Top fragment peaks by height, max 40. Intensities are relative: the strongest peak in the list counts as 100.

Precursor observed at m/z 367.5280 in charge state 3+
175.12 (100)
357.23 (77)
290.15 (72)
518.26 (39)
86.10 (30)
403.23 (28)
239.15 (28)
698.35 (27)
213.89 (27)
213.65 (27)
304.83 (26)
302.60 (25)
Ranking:
1) VRTPEDLDR - very high
Mods: none; Elemental formula: C45H77N15O17; Calculated mass: 1099.5622 Da; Intensity explained: 79%; Backbone bonds with an ion: 5 of 8; Observed mass: 1099.562 Da; Residues the ladder does not order: V1-T3, P4-E5
Ions assigned: imm L/I = 86.10, y1 = 175.12, b2-NH3 = 239.15, y2 = 290.15, b3 = 357.23, y3 = 403.23, y4 = 518.26, b6 = 698.35

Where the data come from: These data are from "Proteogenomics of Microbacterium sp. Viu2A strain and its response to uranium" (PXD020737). The origin of the sample is Microbacterium sp. Conditions of this sample: strain: Viu2A. The peptides come from proteins digested with trypsin. The experiment used Q Exactive HF as its mass spectrometer.